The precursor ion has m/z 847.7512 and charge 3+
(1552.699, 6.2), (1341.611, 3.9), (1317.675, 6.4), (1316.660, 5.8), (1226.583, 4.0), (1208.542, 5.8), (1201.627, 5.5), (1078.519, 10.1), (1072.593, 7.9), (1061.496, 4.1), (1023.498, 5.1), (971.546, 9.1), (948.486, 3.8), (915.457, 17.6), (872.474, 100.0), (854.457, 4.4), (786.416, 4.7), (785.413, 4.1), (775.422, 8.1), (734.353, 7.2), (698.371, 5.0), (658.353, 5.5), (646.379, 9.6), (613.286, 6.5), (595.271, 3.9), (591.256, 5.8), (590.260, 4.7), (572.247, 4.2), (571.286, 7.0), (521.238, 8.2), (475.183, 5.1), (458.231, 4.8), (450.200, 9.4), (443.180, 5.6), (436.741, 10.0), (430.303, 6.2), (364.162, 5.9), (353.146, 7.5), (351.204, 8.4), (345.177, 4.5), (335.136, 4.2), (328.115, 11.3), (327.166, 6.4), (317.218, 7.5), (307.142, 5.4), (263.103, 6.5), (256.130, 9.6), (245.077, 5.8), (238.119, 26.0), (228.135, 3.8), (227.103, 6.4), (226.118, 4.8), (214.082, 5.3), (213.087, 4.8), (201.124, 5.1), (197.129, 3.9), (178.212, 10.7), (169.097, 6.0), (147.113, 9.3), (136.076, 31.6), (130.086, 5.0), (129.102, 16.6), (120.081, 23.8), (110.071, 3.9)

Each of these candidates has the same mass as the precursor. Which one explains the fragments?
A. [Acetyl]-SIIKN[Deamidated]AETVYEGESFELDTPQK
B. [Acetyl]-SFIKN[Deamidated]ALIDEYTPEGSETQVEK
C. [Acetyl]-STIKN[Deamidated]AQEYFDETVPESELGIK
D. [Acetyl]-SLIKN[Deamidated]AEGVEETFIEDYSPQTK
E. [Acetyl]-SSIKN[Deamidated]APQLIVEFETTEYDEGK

It's C: [Acetyl]-STIKN[Deamidated]AQEYFDETVPESELGIK. Count the b and y ions that match: 2 for A, 1 for B, 17 for C, 1 for D and 1 for E.

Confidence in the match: highly likely
Peaks accounted for:
m/z 147.113: y1
m/z 317.218: y3
m/z 430.303: y4
m/z 646.379: y6
m/z 775.422: y7
m/z 872.474: y8
m/z 436.741: y8 2+
m/z 971.546: y9
m/z 1072.593: y10
m/z 1201.627: y11
m/z 1316.660: y12
m/z 658.353: b6
m/z 786.416: b7
m/z 915.457: b8
m/z 458.231: b8 2+
m/z 1078.519: b9
m/z 613.286: b10 2+
m/z 129.102: y1-H2O
m/z 130.086: y1-NH3
m/z 854.457: y8-H2O
m/z 213.087: b2-H2O
m/z 228.135: b4-NH3 2+
m/z 1061.496: b9-NH3
m/z 1208.542: b10-NH3
m/z 1552.699: b13-H2O
m/z 197.129: int VP
m/z 201.124: int TV
m/z 227.103: int PE
m/z 245.077: int DE
m/z 263.103: int FD
m/z 443.180: int PESE
m/z 120.081: Imm-F
m/z 136.076: Imm-Y
m/z 1317.675: y12 iso1